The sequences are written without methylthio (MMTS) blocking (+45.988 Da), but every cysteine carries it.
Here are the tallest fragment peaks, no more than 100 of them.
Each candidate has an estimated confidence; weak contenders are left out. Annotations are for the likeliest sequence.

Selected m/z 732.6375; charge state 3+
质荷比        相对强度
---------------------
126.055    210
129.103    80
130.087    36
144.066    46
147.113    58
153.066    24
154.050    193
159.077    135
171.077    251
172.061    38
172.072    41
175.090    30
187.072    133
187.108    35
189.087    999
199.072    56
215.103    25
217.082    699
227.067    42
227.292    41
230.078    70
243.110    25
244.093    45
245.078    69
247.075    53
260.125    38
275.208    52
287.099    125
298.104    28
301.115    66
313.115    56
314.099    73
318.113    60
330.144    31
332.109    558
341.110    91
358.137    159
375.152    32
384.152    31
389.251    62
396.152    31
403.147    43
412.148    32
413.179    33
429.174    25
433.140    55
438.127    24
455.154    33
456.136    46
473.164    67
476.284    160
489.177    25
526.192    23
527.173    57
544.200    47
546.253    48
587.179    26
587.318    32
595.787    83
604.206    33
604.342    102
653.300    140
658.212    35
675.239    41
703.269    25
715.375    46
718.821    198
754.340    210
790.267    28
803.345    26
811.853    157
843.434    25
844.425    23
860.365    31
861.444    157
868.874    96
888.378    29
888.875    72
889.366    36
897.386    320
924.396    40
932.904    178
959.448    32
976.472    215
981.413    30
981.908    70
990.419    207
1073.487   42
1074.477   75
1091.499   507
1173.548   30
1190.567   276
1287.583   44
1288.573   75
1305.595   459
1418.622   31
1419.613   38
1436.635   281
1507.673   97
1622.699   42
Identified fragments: 147.113 [y1 +K], 275.208 [y2 +K], 389.251 [y3 +N], 476.284 [y4 +S], 604.342 [y5 +Q], 861.444 [y7 +EQ], 976.472 [y8 +D], 1091.499 [y9 +D], 546.253 [y9^2], 1190.567 [y10 +V], 595.787 [y10^2], 1305.595 [y11 +D], 653.300 [y11^2], 1436.635 [y12 +M], 718.821 [y12^2], 1507.673 [y13 +A], 754.340 [y13^2], 1622.699 [y14 +D], 811.853 [y14^2], 868.874 [y15^2 +N], 897.386 [y16^2 +G], 932.904 [y17^2 +A], 990.419 [y18^2 +D], 217.082 [b2 +SE], 332.109 [b3 +D], 403.147 [b4 +A], 129.103 [y1-H2O], 130.087 [y1-NH3], 587.318 [y5-NH3], 715.375 [y6-NH3], 843.434 [y7-H2O], 844.425 [y7-NH3], 959.448 [y8-NH3], 1073.487 [y9-H2O], 1074.477 [y9-NH3], 1173.548 [y10-NH3], 1287.583 [y11-H2O], 1288.573 [y11-NH3], 1418.622 [y12-H2O], 1419.613 [y12-NH3], 803.345 [y14-NH3^2], 860.365 [y15-NH3^2], 888.378 [y16-H2O^2], 888.875 [y16-NH3^2], 924.396 [y17-NH3^2], 981.413 [y18-H2O^2], 981.908 [y18-NH3^2], 199.072 [b2-H2O], 314.099 [b3-H2O], 189.087 [a2], 375.152 [a4], 159.077 [int. DA-CO], 172.072 [int. GN], 187.072 [int. DA], 187.108 [int. DV-CO], 215.103 [int. DV], 227.067 [int. ED-H2O], 230.078 [int. ND], 243.110 [int. AGN], 244.093 [int. DAG], 245.078 [int. ED], 247.075 [int. MD], 287.099 [int. GND], 301.115 [int. NDA], 318.113 [int. DAM], 330.144 [int. QSN], 358.137 [int. DAGN], 433.140 [int. DAMD]
Shortlist:
1. SEDAGNDAMDVDDEQQSNKK (0.99)
Modified residues: none
Calculated mass: 2194.8920 Da
Backbone bonds with an ion: 17 of 19
Precursor neutral mass: 2194.891 Da

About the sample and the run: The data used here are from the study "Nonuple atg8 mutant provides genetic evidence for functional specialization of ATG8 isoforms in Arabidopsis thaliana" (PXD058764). Derived from Arabidopsis thaliana. Proteolysis was carried out with trypsin. The instrument in this experiment was Orbitrap Exploris 480; ions were fragmented by HCD.